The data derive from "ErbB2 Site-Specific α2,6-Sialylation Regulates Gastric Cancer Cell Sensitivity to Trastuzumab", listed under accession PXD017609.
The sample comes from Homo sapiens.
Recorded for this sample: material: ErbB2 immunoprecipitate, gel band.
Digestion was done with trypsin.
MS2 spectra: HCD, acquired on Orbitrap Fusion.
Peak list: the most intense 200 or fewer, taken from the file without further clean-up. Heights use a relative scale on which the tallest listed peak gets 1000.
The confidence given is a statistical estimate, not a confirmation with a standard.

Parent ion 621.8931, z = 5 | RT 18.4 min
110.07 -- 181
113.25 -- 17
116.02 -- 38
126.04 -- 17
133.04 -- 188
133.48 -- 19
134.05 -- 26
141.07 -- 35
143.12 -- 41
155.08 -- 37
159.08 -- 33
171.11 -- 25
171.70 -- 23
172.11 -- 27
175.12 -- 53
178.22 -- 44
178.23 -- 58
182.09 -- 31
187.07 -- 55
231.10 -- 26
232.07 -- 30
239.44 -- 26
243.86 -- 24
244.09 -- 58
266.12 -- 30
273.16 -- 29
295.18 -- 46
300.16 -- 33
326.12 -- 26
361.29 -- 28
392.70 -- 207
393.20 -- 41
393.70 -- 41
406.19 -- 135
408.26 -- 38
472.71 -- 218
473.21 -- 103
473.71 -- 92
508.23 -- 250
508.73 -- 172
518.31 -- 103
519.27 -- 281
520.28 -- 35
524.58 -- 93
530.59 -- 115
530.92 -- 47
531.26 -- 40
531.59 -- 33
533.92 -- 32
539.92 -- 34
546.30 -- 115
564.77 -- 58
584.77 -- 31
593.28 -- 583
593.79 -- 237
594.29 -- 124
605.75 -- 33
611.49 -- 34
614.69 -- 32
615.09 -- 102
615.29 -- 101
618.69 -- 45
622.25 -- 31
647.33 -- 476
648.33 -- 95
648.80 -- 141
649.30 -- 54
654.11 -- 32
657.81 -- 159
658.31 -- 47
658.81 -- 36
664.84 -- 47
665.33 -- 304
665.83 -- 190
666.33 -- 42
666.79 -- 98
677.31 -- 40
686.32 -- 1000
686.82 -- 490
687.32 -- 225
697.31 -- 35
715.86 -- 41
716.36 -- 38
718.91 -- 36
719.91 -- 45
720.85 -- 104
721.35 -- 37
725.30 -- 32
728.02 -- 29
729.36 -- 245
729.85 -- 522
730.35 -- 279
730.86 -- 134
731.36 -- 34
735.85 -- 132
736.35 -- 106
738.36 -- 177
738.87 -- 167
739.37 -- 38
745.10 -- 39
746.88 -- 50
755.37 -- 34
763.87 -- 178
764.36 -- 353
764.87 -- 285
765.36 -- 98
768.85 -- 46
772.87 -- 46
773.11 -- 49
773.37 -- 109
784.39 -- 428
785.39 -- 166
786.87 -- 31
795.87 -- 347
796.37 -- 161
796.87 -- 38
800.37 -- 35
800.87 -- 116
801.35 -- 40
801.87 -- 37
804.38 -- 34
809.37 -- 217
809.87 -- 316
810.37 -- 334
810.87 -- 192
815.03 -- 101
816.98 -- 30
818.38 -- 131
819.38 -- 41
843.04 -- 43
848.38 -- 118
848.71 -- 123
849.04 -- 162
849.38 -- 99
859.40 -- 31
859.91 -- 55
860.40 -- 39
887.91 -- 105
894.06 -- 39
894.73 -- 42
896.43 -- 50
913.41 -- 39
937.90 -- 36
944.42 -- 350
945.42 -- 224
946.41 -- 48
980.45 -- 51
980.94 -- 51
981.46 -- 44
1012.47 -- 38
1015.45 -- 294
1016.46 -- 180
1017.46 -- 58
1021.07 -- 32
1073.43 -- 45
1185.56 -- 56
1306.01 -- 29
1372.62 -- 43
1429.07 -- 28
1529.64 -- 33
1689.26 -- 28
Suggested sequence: QALLHTANRPEDEC[Carbamidomethyl]VGEGLAC[Carbamidomethyl]HQLC[Carbamidomethyl]AR
How sure: very strong
Mods: carbamidomethylation on C14, carbamidomethylation on C21 and carbamidomethylation on C25
Calculated monoisotopic mass: 3104.4339 Da
Precursor error: -1.5 ppm
Bonds covered: 16 of 26
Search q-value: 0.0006
Protein: Receptor tyrosine-protein kinase erbB-2 (ERBB2, P04626)
Position in protein: 491-517
Measured neutral mass: 3104.429 Da
Termini: one end was not made by the enzyme
Order not fixed by the main ion series: Q1-L4, T6-E11, D12-E13, C25-A26
Fragment ions: 110.07 [immonium H] | 133.04 [immonium C(cam)] | 134.05 [immonium C(cam) iso1] | 143.12 [GL-CO internal] | 159.08 [GE-CO internal] | 171.11 [GL internal] | 172.11 [a2] | 175.12 [y1] | 182.09 [b2-H2O] | 187.07 [GE internal] | 232.07 [AC[Carbamidomethyl] internal] | 244.09 [GEG internal] | 266.12 [HQ internal] | 273.16 [b5-H2O++] | 295.18 [b3-H2O] | 300.16 [EGL internal] | 392.70 [y6++] | 393.20 [y6++ iso1] | 393.70 [y6++ iso2] | 406.19 [y3] | 408.26 [b4-H2O] | 472.71 [y7++] | 473.21 [QLC[Carbamidomethyl]A internal] | 508.23 [y8++] | 519.27 [y4] | 520.28 [y4 iso1] | 546.30 [b5-NH3] | 564.77 [y9++] | 584.77 [y10-NH3++] | 593.28 [y10++] | 593.79 [y10++ iso1] | 594.29 [y10++ iso2] | 647.33 [y5] | 648.33 [y5 iso1] | 648.80 [y11-H2O++] | 649.30 [y11-H2O++ iso1] | 657.81 [y11++] | 658.31 [y11++ iso1] | 658.81 [y11++ iso2] | 664.84 [b12-H2O++] | 665.33 [b12-NH3++] | 665.83 [b12-NH3++ iso1] | 666.33 [b12-NH3++ iso2] | 677.31 [y12-H2O++] | 686.32 [y12++] | 686.82 [y12++ iso1] | 687.32 [y12++ iso2] | 729.36 [b13-H2O++] | 729.85 [b13-NH3++] | 730.35 [b13-NH3++ iso1] | 730.86 [b13-NH3++ iso2] | 731.36 [b13-NH3++ iso3] | 735.85 [y13++] | 736.35 [y13++ iso1] | 738.36 [b13++] | 738.87 [b13++ iso1] | 739.37 [b13++ iso2] | 784.39 [y6] | 785.39 [y6 iso1] | 809.37 [b14-H2O++] | 809.87 [b14-NH3++] | 810.37 [b14-NH3++ iso1] | 810.87 [b14-NH3++ iso2] | 818.38 [b14++] | 848.38 [y22+++] | 848.71 [y22+++ iso1] | 849.04 [y22+++ iso2] | 849.38 [y22+++ iso3] | 859.40 [b15-NH3++] | 859.91 [b15-NH3++ iso1] | 887.91 [b16-NH3++] | 894.06 [y23+++] | 896.43 [b16++] | 937.90 [y16++] | 944.42 [y7] | 945.42 [y7 iso1] | 980.45 [b18-H2O++] | 980.94 [b18-NH3++] | 1015.45 [y8] | 1016.46 [y8 iso1] | 1017.46 [y8 iso2] | 1185.56 [y10]